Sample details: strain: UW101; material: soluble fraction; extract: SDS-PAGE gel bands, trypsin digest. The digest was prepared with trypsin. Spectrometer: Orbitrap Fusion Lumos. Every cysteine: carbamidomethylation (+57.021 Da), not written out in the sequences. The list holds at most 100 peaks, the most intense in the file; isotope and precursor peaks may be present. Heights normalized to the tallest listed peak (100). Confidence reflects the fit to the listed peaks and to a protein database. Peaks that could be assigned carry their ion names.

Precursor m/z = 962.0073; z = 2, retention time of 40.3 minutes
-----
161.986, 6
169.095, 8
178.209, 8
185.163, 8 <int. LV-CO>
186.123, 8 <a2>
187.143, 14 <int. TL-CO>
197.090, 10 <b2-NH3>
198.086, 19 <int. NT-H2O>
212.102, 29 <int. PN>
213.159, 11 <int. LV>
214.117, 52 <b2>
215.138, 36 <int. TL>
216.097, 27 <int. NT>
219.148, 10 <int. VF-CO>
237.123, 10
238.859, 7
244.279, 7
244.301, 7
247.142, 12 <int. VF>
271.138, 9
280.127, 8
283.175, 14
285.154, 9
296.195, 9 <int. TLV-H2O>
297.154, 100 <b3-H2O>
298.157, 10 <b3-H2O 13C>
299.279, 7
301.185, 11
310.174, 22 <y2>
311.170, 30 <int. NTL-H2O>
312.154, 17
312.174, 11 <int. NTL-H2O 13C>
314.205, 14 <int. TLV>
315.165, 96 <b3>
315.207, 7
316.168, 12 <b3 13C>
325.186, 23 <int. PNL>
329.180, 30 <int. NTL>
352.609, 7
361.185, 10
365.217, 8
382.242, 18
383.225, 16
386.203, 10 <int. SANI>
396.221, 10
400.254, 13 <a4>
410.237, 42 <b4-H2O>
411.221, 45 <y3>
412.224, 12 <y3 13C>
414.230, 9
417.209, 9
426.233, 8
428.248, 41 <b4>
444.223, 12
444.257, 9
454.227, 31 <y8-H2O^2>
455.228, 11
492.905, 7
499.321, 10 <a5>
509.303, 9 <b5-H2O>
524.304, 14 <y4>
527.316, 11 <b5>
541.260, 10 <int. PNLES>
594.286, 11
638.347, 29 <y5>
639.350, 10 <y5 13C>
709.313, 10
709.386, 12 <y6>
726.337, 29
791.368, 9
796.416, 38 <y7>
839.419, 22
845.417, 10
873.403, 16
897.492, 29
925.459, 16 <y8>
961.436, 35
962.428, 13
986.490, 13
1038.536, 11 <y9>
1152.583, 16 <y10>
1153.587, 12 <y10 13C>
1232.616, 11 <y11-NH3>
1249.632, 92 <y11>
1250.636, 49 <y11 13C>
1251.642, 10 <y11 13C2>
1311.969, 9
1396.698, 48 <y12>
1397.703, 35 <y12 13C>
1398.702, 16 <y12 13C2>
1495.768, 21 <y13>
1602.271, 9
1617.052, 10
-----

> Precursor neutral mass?
The neutral mass is 1922.000 Da, from (m/z − 1.00728) × 2.

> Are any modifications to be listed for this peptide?
No.

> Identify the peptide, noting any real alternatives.
VNTLVFPNLESANITYK 99%

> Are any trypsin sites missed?
Missed cleavages: none.

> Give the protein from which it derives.
Malate dehydrogenase (Oxaloacetate-decarboxylating) (NADP(+))., Phosphate acetyltransferase (Fjoh_1651, A5FJD9), residues 690 to 706; number of other genes with the same peptide: 1.

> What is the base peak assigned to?
The m/z 297.154 peak is b3-H2O, meaning the first 3 residues (VNT), charge 1+ after loss of water.

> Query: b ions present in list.
b2, b3, b4 and b5.